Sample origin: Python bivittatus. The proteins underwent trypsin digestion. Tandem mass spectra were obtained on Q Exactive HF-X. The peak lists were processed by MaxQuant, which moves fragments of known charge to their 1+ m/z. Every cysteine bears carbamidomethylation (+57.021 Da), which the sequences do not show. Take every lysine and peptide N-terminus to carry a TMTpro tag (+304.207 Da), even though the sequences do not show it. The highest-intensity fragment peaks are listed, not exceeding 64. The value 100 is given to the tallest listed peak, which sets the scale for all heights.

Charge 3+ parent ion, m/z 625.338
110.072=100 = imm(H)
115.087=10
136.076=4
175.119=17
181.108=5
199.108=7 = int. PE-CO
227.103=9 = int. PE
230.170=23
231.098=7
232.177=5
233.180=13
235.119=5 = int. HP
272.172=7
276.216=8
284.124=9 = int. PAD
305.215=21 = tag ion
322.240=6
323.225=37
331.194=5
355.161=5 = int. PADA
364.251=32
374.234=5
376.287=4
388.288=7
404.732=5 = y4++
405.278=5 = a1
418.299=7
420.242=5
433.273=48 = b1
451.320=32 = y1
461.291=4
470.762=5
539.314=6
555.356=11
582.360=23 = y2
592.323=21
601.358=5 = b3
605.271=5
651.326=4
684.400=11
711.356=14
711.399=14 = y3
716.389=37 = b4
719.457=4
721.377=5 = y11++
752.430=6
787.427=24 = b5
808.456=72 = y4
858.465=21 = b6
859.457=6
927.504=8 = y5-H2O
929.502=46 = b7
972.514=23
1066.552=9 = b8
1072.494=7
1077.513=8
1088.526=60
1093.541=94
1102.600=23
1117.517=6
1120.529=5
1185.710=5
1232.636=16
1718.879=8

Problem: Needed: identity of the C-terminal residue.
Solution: K = lysine.

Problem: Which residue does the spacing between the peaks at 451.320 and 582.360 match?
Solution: Here the gap is 131.040, a match for methionine (M) with its residue mass of 131.040.

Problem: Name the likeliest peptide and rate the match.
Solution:
  QPADAAAHPEMK 0.99

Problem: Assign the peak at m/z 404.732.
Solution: The ion y4++ gives the peak at m/z 404.732; it corresponds to the last 4 residues (PEMK), charge 2+.

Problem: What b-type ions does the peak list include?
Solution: b1, b3, b4, b5, b6, b7 and b8.